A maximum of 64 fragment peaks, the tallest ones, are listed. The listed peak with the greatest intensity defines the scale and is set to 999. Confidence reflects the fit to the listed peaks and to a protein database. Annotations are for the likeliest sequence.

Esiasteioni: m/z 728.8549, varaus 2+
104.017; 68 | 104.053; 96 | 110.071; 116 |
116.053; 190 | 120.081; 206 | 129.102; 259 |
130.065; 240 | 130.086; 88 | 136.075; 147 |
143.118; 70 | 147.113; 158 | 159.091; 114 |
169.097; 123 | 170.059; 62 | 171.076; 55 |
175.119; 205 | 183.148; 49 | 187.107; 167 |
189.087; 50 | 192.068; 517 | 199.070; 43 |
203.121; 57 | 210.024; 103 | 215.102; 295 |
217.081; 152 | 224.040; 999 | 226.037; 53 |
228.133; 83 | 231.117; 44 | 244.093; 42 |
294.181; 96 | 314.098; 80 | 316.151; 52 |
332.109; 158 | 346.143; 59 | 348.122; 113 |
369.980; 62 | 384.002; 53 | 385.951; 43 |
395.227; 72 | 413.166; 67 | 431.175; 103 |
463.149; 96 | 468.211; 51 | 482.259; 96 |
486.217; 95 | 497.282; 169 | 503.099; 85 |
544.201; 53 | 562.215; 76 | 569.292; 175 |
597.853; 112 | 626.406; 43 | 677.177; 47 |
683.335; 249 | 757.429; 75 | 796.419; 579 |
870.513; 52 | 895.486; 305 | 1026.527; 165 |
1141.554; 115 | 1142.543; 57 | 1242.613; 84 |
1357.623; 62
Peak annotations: 147.113 = y(1) | 294.181 = y(2) | 395.227 = y(3) | 482.259 = y(4) | 569.292 = y(5) | 683.335 = y(6) | 796.419 = y(7) | 895.486 = y(8) | 1026.527 = y(9) | 1141.554 = y(10) | 1357.623 = y(12) | 215.102 = b(2) | 316.151 = b(3) | 431.175 = b(4) | 562.215 = b(5) | 129.102 = y(1)-18 | 130.086 = y(1)-17 | 413.166 = b(4)-18 | 544.201 = b(5)-18 | 187.107 = a(2) | 314.098 = int DTD-18 | 332.109 = int DTD | 346.143 = int DMV | 348.122 = int TDM | 463.149 = int DTDM | 104.053 = immonium M | 120.081 = immonium F
Possible identities:
1) VDTDMVLNSSTFK: 0.99
Modified residues: none
Molecular formula: C62H101N15O23S
Theoretical neutral mass: 1455.6915 Da
Error: +2.5 ppm
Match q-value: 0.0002
Precursor neutral mass: 1455.695 Da

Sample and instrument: The peptides come from proteins digested with trypsin. Recorded on Q Exactive HF.